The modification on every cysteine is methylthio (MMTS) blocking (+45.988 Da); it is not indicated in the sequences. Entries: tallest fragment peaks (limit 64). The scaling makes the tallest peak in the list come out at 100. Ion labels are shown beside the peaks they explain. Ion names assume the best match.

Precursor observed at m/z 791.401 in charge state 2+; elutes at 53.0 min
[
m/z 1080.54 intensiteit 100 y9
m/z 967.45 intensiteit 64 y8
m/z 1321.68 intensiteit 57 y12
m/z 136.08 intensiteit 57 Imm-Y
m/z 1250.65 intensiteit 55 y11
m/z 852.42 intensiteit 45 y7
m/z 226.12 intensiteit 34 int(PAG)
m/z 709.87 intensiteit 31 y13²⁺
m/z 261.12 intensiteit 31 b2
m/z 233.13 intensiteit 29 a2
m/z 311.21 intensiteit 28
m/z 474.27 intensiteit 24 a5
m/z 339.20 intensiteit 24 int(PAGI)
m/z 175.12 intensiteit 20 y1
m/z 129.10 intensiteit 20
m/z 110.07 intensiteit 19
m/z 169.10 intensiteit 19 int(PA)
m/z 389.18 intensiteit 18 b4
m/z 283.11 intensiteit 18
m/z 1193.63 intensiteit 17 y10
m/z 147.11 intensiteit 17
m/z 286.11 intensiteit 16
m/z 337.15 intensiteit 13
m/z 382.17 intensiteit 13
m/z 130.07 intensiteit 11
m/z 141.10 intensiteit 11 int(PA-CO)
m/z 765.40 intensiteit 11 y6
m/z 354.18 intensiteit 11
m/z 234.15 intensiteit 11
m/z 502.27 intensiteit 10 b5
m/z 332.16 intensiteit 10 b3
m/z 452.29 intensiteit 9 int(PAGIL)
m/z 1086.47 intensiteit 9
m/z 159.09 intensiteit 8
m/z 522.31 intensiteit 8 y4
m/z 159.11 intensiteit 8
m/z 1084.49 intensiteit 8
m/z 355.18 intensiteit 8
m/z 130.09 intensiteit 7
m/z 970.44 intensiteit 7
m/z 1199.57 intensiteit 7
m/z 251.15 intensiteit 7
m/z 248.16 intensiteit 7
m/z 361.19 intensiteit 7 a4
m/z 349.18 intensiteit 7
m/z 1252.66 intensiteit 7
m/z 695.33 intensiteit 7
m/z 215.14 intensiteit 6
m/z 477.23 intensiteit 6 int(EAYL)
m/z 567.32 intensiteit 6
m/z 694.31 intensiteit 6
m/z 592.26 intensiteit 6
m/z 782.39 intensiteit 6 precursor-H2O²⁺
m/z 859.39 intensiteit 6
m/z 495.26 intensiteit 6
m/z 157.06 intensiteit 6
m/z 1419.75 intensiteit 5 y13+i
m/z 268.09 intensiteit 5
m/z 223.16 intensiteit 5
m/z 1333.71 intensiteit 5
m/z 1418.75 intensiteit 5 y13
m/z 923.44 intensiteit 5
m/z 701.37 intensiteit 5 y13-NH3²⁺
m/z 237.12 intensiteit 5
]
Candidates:
- YPAGILDSNEAYLR (prob. 99%)
Modified residues: none; Calculated mass: 1580.7835 Da; Share of listed intensity explained: 68%; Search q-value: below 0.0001; Species: Saccharomyces cerevisiae; Measured neutral mass: 1580.787 Da

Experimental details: In terms of species, the sample is from Saccharomyces cerevisiae. Recorded for this sample: material: mitochondria; method: Orbitrap Exploris 480, DDA positive mode. The protease here was trypsin.